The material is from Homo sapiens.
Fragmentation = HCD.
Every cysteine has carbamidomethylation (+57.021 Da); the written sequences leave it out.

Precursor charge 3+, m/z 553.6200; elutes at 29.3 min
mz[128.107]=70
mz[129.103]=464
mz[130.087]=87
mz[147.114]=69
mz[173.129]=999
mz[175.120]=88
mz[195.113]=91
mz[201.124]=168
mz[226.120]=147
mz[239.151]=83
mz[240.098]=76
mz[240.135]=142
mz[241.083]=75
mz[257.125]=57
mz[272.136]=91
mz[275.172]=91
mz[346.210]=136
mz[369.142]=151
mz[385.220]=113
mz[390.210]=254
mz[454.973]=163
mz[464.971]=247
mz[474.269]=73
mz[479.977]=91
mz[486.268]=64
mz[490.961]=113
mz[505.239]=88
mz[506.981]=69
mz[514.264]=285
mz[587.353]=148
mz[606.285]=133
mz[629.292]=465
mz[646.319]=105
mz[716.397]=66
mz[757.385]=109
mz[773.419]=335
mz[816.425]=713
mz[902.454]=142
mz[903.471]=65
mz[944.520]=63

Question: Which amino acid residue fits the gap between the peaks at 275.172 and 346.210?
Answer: With a residue mass of 71.037, alanine (A) matches the gap of 71.038.

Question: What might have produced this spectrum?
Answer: RDLEDKEGEIQAGAK
ID confidence: 0.99
Other candidates: n/a

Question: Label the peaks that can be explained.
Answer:
mz,ion
129.103,y_1-H2O
130.087,y_1-NH3
147.114,y_1
201.124,y_2-NH3
257.125,internal-QAG
272.136,b_2
275.172,y_3
346.210,y_4
385.220,b_3
474.269,y_5
486.268,a_4
514.264,b_4
587.353,y_6
629.292,b_5
716.397,y_7
757.385,b_6
773.419,y_8
902.454,y_9

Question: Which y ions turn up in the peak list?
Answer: y1, y3, y4, y5, y6, y7, y8 and y9.

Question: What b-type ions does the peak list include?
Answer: b2, b3, b4, b5 and b6.

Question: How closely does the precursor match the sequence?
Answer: Error in ppm: +6.6 (calculated m/z 553.6163).